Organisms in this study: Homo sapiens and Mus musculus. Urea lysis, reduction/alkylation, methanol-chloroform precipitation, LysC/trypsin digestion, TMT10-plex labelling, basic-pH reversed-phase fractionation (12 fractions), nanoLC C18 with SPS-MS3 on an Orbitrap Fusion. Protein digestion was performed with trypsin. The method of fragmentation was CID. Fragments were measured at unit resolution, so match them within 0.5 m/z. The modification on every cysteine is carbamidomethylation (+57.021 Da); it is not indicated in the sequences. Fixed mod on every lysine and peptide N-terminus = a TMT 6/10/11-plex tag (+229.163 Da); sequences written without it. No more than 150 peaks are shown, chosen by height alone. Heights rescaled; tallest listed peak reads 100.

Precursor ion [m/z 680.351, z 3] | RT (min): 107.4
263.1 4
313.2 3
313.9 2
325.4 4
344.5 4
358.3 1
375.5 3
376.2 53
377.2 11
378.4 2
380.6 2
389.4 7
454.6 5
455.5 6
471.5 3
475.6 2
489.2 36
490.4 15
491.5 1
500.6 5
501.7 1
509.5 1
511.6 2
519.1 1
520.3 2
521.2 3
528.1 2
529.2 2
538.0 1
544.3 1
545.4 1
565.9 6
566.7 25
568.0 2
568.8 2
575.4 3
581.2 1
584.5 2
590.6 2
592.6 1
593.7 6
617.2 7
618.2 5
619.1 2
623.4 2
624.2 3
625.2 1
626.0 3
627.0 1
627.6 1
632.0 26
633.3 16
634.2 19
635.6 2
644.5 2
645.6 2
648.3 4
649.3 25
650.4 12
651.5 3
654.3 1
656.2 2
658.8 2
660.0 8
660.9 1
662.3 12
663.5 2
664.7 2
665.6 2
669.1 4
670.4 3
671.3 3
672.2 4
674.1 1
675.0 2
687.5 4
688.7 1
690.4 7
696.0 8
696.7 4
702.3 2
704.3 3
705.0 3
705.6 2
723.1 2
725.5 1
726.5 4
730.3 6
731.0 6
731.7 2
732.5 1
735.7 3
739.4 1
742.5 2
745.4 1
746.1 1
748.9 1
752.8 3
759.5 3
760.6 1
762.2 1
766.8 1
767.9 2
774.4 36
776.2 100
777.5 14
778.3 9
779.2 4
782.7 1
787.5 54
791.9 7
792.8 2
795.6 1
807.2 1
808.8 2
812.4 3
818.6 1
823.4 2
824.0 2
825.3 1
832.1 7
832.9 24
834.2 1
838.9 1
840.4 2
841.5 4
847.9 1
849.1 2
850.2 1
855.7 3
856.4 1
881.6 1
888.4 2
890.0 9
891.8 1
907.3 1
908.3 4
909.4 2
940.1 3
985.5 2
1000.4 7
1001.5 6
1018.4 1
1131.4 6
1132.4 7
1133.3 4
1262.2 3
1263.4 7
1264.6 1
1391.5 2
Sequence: TVNTEPEMMQCLK, high
PTMs: only the fixed ones | Intensity explained: 45% | Source protein: Kinesin-like protein KIF21A (Kif21a, Q9QXL2) | Precursor neutral mass: 2038.031 Da
Peak assignments: 376.2: y1 +K | 489.2: y2 +L | 649.3: y3 +C | 777.5: y4 +Q | 520.3: y6(2+) +MM | 633.3: y8(2+) +PE | 774.4: b5 | 1000.4: b7 +PE | 1131.4: b8 +M | 566.7: b8(2+) | 632.0: b9(2+) +M | 776.2: b11(2+) +QC | 377.2: y1 isotope | 490.4: y2 isotope | 650.4: y3 isotope | 1001.5: b7 isotope